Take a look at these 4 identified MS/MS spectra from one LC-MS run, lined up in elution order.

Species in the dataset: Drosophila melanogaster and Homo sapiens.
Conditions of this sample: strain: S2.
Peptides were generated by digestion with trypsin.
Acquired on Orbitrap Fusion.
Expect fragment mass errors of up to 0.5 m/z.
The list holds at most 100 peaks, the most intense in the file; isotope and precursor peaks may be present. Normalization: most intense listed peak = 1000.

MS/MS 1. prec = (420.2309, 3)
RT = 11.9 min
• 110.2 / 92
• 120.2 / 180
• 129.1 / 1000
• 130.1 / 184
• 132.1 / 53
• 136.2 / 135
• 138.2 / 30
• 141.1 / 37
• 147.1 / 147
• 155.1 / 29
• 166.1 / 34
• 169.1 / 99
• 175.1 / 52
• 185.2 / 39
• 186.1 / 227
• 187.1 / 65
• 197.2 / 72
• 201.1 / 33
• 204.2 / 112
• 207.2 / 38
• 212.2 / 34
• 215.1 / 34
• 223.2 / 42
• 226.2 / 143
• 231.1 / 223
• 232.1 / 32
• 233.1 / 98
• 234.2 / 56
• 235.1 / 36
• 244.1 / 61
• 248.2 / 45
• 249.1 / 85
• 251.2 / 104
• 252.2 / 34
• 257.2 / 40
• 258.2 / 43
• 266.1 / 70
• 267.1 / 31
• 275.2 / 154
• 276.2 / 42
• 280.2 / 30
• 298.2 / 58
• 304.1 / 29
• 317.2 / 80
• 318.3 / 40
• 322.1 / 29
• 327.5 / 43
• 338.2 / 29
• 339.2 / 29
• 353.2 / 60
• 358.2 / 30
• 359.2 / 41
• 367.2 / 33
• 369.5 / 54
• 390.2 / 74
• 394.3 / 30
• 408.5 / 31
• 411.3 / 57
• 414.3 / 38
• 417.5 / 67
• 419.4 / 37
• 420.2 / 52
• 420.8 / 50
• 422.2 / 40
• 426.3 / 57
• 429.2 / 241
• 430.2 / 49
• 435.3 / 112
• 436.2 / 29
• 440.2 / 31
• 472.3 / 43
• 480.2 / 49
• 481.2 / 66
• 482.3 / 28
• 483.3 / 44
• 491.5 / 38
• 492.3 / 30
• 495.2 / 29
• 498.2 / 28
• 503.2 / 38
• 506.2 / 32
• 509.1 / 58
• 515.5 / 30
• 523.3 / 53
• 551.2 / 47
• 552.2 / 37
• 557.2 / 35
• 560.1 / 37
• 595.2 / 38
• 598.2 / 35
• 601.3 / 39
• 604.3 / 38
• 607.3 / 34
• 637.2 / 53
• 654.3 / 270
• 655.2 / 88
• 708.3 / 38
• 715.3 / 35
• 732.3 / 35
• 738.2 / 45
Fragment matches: 129.1 = y1-H2O, 120.2 = imm(F), 275.2 = y2, 147.1 = y1, 435.3 = y7++ or b7++, 249.1 = a2
Candidates, best first: {"EFLHQTLDKK": "99%"}
Modifications: none
Intensity explained: 24%

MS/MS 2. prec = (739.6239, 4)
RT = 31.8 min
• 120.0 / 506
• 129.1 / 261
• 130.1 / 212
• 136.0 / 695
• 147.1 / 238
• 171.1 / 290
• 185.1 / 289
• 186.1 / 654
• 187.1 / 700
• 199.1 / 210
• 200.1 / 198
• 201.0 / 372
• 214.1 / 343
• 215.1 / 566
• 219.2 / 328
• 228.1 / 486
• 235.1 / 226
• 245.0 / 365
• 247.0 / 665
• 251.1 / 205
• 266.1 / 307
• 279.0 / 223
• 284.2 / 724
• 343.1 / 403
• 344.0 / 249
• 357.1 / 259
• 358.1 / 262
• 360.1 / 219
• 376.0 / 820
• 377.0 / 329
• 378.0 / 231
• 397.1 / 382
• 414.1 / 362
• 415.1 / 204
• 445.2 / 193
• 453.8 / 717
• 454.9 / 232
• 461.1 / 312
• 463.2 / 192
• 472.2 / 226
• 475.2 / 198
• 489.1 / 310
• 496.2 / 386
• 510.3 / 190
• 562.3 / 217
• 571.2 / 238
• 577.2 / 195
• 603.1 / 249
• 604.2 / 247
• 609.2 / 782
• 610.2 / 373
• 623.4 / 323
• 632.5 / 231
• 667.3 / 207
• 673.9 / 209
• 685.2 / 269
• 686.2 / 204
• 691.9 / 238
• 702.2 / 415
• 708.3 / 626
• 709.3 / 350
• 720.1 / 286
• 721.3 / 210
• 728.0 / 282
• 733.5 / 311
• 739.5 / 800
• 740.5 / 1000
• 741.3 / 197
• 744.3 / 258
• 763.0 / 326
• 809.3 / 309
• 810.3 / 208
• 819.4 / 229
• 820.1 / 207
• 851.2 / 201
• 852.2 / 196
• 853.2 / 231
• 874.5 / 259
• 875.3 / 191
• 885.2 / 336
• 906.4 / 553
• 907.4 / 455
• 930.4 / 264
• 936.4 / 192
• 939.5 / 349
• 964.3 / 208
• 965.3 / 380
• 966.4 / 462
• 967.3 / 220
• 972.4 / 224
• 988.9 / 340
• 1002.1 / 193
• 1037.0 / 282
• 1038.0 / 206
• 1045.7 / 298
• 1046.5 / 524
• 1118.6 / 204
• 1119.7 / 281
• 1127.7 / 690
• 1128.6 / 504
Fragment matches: 376.0 = b3, 609.2 = y5, 284.2 = y2, 136.0 = imm(Y), 1127.7 = y19++, 247.0 = b2, 708.3 = y6, 906.4 = y8, 120.0 = imm(F), 702.2 = b6, 496.2 = y4, 397.1 = y3, 610.2 = y5 13C, 709.3 = y6 13C, 988.9 = y17++, 489.1 = b4, 809.3 = y7, 874.5 = y15++, 744.3 = y13++, 603.1 = b5, 147.1 = y1, 199.1 = y3++, 810.3 = y7 13C, 1118.6 = y19-H2O++
Candidates, best first: {"MDELNVYDVEFLHGC[Carbamidomethyl]LNPTVIVIHK": "99%"}
Modifications: carbamidomethylation on C15
Intensity explained: 31%

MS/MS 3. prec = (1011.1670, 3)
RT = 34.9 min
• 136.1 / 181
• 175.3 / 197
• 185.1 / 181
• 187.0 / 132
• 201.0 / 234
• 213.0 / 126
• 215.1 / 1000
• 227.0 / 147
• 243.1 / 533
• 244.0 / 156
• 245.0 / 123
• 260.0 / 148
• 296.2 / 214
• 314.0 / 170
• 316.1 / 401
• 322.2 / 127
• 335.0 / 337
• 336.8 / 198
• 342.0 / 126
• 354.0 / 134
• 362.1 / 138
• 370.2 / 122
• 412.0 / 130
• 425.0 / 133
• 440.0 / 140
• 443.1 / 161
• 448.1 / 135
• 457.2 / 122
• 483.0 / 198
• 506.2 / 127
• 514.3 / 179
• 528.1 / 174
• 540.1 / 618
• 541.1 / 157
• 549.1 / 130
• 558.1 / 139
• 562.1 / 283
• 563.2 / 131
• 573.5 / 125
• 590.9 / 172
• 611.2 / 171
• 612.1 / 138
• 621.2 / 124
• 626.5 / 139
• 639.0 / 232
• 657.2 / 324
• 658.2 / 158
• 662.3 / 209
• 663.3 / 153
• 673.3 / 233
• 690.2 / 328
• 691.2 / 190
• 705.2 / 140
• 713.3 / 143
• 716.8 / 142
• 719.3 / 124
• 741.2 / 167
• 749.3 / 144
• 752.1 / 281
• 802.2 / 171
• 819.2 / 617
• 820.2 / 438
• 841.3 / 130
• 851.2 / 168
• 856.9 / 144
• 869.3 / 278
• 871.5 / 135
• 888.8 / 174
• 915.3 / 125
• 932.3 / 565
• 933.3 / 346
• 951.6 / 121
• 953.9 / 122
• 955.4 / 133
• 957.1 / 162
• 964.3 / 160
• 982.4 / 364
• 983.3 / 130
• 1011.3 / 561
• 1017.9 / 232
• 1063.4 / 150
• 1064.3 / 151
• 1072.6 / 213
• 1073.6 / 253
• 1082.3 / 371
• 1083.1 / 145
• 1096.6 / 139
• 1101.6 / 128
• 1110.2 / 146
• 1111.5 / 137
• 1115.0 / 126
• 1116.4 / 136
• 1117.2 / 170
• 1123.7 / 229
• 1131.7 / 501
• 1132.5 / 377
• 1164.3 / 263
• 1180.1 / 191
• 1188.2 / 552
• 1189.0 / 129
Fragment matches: 215.1 = a2, 540.1 = b5-H2O, 819.2 = y6, 932.3 = y7, 1188.2 = y20++, 243.1 = b2, 1131.7 = y19++, 1082.3 = y18++, 982.4 = y16++, 933.3 = y7 13C, 335.0 = y2, 690.2 = y5, 657.2 = b6, 562.1 = y4, 869.3 = b8, 1164.3 = y9, 1017.9 = y17++, 691.2 = y5 13C, 136.1 = imm(Y), 802.2 = y6-NH3, 314.0 = b3, 443.1 = b4, 658.2 = b6 13C, 541.1 = b5-H2O 13C, 1063.4 = y8, 558.1 = b5, 448.1 = y3, 425.0 = b4-H2O, 563.2 = y4 13C, 841.3 = a8, 915.3 = y7-NH3
Candidates, best first: {"ELAEDVIVQAHLGTLYDTMLEQNLC[Carbamidomethyl]R": "99%"}
Modifications: carbamidomethylation on C25
Intensity explained: 44%

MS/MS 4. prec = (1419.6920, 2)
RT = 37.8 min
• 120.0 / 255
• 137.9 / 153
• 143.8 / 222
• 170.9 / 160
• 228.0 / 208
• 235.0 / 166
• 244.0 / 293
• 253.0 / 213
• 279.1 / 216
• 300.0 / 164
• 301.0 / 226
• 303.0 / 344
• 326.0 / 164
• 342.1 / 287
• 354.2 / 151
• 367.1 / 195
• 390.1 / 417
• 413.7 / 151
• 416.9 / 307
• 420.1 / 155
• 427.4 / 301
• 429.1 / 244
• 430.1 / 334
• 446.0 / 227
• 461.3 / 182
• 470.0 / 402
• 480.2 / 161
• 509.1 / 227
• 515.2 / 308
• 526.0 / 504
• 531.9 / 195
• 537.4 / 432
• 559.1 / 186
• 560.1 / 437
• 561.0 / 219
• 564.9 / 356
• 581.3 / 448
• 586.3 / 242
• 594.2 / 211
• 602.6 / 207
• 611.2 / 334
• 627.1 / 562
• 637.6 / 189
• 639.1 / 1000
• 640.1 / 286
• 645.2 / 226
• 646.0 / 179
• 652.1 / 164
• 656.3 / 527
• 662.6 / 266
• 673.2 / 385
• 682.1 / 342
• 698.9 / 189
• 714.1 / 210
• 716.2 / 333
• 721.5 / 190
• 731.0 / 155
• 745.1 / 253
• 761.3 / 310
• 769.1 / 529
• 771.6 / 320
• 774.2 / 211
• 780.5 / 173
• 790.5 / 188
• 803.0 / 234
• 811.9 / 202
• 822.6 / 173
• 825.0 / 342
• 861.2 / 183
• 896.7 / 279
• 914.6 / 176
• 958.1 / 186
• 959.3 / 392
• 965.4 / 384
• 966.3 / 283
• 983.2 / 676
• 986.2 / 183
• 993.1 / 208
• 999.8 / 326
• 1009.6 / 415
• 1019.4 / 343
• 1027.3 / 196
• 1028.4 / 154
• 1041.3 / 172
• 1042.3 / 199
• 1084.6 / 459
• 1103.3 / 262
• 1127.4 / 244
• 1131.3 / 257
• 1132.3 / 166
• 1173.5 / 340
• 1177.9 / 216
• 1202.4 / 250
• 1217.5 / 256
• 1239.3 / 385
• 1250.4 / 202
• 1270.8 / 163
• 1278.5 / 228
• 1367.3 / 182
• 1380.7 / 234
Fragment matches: 656.3 = b6-NH3, 526.0 = b5, 390.1 = y3, 673.2 = b6, 965.4 = y8, 303.0 = y2, 682.1 = y5, 966.3 = y8 13C, 120.0 = imm(F), 1202.4 = b11, 509.1 = b5-NH3, 645.2 = a6
Candidates, best first: {"LLNNAFIPFGDIADIQMPADYESQR": "90%"}
Modifications: none
Intensity explained: 15%